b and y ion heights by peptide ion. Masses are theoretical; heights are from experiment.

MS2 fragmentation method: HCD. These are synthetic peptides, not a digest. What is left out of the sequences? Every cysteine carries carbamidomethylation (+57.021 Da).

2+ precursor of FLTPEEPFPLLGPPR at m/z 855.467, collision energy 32
175.119 2 y1
261.160 35 b2
362.207 10 b3
369.224 8 y3
375.237 6 y7^2
426.246 24 y4
448.771 1 y8^2
497.298 4 y9^2
539.330 9 y5
561.819 2 y10^2
588.303 1 b5
652.414 3 y6
674.867 19 y12^2
717.345 2 b6
725.390 8 y13^2
749.467 34 y7
896.535 7 y8
993.588 100 y9
1122.631 19 y10
1251.673 9 y11
1348.726 41 y12
1449.774 5 y13

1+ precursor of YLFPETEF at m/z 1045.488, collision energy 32
166.086 4 y1
277.155 44 b2
295.129 4 y2
396.177 24 y3
424.223 7 b3
521.276 2 b4
525.219 4 y4
622.272 100 y5
769.340 24 y6

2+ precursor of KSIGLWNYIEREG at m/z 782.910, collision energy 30
216.134 20 b2
329.218 19 b3
361.183 32 y3
386.240 10 b4
490.226 24 y4
499.324 27 b5
603.310 22 y5
675.346 6 y11^2
680.872 12 b11^2
685.403 11 b6
745.394 10 b12^2
766.373 29 y6
799.446 4 b7
880.416 66 y7
962.509 5 b8
1066.495 100 y8
1075.594 5 b9
1179.579 20 y9
1204.636 4 b10
1236.601 85 y10
1349.685 25 y11
1436.717 39 y12

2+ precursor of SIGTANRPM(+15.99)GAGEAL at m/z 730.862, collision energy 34
132.102 59 y1
201.123 100 b2
203.139 95 y2
258.145 32 b3
332.182 2 y3
359.193 13 b4
389.203 3 y4
430.230 4 b5
501.245 7 b10^2
516.251 2 y10^2
517.262 5 y6
536.764 4 b11^2
544.273 2 b6
629.796 5 b13^2
665.314 4 b14^2
700.374 45 b7
761.350 17 y8
917.451 10 y9
944.462 17 b9
1001.483 15 b10
1031.494 31 y10
1072.520 26 b11
1102.531 30 y11
1203.579 9 y12
1258.584 33 b13
1260.600 76 y13
1329.622 9 b14